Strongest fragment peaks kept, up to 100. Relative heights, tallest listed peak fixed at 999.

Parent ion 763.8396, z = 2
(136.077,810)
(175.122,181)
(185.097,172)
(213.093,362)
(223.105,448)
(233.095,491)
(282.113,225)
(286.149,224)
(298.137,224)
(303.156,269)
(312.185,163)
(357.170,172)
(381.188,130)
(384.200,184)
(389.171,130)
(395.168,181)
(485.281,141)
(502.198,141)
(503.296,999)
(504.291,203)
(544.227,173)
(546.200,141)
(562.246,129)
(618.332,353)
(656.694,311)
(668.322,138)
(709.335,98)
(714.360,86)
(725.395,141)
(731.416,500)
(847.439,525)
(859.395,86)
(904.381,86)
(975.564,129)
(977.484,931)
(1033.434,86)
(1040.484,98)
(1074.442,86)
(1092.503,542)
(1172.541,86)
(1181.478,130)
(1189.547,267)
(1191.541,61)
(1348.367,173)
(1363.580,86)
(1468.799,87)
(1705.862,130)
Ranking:
* YSSPDMDLDSLQR - high, 99%
Molecular formula: C63H99N17O25S | Mass error: -4.7 ppm | Backbone bonds with an ion: 7 of 12 | Organism: Corynebacterium glutamicum | Precursor neutral mass: 1525.665 Da
Identified fragments: y4 = 503.296, y8 = 977.484, Imm-Y = 136.077, y9 = 1092.503, y6 = 731.416, b2-H2O = 233.095, a2 = 223.105, y5 = 618.332, y10 = 1189.547, y2-NH3 = 286.149, y1 = 175.122, y4-H2O = 485.281, y10-NH3 = 1172.541

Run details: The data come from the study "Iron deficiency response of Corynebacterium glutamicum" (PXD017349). Origin (species): Corynebacterium glutamicum ATCC 13032. Conditions of this sample: strain: ATCC 13032; genotype: wild type; material: cells; medium: glucose minimal medium; time: late exponential phase; treatment: regular iron; dose: 36 µM iron. The proteins had been digested by trypsin. Data acquired on TripleTOF 6600.